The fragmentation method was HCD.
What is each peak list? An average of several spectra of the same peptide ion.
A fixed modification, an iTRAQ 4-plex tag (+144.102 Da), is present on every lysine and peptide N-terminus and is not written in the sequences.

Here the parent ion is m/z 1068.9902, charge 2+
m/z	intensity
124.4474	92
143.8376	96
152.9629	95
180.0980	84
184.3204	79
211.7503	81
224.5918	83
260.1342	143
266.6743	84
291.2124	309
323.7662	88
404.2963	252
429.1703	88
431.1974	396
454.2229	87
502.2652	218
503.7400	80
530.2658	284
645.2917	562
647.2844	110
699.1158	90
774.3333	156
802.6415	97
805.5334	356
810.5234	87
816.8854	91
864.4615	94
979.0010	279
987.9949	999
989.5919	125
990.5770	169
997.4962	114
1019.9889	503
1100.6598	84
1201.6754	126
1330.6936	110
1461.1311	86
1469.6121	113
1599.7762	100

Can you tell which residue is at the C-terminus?
Lysine (K).

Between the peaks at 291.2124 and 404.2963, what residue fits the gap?
The two peaks differ by 113.0839; this matches leucine or isoleucine (L/I), residue mass 113.0841.

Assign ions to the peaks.
- y(1), 291.2124
- y(2), 404.2963
- y(4), 805.5334
- b(1), 260.1342
- b(3), 431.1974
- b(4), 530.2658
- b(5), 645.2917
- b(6), 774.3333
- a(4), 502.2652
- precursor-H3PO4^2, 1019.9889

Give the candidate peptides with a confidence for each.
DGNVDEM[+15.9949]ES[+79.9663]DEKLK - very high, 99%